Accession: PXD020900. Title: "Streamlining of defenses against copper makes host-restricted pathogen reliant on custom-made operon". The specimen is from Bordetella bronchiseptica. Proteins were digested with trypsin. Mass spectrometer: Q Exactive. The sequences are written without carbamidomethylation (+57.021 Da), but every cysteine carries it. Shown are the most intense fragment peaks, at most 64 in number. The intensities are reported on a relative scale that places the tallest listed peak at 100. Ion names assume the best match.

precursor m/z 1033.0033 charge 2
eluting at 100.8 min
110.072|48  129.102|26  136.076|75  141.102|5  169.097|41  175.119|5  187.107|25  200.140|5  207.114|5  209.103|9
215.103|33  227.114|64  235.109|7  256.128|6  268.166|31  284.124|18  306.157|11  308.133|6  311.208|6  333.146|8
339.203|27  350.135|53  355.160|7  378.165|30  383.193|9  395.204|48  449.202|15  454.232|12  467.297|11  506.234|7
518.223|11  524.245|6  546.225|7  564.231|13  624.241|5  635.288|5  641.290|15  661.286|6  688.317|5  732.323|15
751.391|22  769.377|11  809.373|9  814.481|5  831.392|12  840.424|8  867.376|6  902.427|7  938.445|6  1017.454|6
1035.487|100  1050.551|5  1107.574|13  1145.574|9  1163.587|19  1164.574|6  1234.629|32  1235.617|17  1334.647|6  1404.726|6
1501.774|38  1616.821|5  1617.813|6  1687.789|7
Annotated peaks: y2 227.114, y4 395.204, y5 524.245, y9 938.445, y10 1035.487, y11 1163.587, y12 1234.629, y14 1404.726, y15 1501.774, y15^2 751.391, y16 1616.821, b2 215.103, b3 378.165, b4 449.202, b5 564.231, b6 661.286, b7 732.323, b8 831.392, b9 902.427, y2-H2O 209.103, y5-H2O 506.234, y6-NH3 635.288, y11-H2O 1145.574, b5-H2O 546.225, a2 187.107, internal-PA-CO 141.102, internal-PA 169.097, internal-AK 200.140, internal-YA-CO 207.114, internal-YA 235.109, internal-PAS 256.128, internal-PAV 268.166, internal-ADP 284.124, internal-PAH 306.157, internal-PAVA 339.203, internal-YAD 350.135, internal-QEP 355.160, internal-DPAV 383.193, internal-PAVAK 467.297, internal-PASQQE 641.290, H immonium 110.072, Y immonium 136.076, y16 13C 1617.813
Suggested sequence: DVYADPAVAKPASQQEPAHA (0.99)
Modifications: none
Theoretical neutral mass: 2063.9912 Da
Precursor mass error: +0.4 ppm
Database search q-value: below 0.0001
Species: Bordetella bronchiseptica
Observed mass: 2063.992 Da
Residues whose order the peaks leave open: D1-V2, A12-Q15, P17-A18, H19-A20